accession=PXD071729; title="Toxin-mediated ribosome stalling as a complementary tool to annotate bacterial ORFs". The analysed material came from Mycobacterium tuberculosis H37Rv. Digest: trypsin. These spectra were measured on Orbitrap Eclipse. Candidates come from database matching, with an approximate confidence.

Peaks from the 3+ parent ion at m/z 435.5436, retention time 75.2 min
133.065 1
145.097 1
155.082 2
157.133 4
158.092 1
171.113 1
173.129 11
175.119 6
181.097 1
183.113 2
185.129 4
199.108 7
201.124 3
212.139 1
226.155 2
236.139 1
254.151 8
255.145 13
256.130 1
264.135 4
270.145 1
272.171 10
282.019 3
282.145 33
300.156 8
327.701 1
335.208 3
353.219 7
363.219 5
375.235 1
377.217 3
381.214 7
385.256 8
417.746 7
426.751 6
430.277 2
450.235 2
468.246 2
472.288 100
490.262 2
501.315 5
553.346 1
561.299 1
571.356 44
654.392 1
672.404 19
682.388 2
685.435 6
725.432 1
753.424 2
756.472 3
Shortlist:
1) VPSAEEMADSLR | 90%
Mods: none
Mass error: +0.9 ppm
Intensity explained: 3%
Cleavages seen: 4 of 11
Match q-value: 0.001
Source protein: 5-methyltetrahydropteroyltriglutamate--homocysteine methyltransferase (metE, P9WK07)
Location: 704-715
Measured neutral mass: 1303.609 Da
Stretches of unproven order: V1-M7, S10-L11
Annotated peaks: y1 = 175.119, y4 = 490.262, y1-NH3 = 158.092, y5 = 561.299, y3 = 375.235
Likely co-fragmented peptide: LALAAALAR (2+, m/z 435.28): b2 = 185.129, y4 = 430.277, y5 = 501.315, y7 = 685.435, y8 = 756.472